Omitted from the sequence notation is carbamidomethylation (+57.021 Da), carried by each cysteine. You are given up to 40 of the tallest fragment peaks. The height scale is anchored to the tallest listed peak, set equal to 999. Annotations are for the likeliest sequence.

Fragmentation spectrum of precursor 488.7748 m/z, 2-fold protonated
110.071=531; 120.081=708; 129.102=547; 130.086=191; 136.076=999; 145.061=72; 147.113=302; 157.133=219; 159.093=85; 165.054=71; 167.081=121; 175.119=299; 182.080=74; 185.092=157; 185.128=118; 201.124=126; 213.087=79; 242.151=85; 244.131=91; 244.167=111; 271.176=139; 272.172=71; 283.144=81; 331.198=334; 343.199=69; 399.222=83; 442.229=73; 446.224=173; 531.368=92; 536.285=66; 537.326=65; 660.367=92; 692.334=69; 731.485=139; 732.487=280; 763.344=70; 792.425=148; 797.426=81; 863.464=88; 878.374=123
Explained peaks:
147.113 y1 +K
331.198 y3 +PS
792.425 y7
863.464 y8 +A
185.128 b2 +LA
242.151 b3 +G
129.102 y1-H2O
130.086 y1-NH3
442.229 y4-NH3
157.133 a2
136.076 Imm-Y
Interpretation: LAGYLQPSK (confident, 99%)
Modified residues: none; Chemical formula: C45H73N11O13; Calculated mass: 975.5389 Da; Mass error: -4.0 ppm; Bond coverage: 5 of 8; Source protein: DNA-directed RNA polymerase, mitochondrial (Polrmt, Q8BKF1); Species: Mus musculus; Neutral mass: 975.535 Da; Order taken from the database: Y4-Q6, P7-S8

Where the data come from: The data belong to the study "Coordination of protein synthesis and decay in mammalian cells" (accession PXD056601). organism=Mus musculus. The digest was prepared with trypsin. Spectra from Orbitrap Exploris 480, fragmentation method HCD.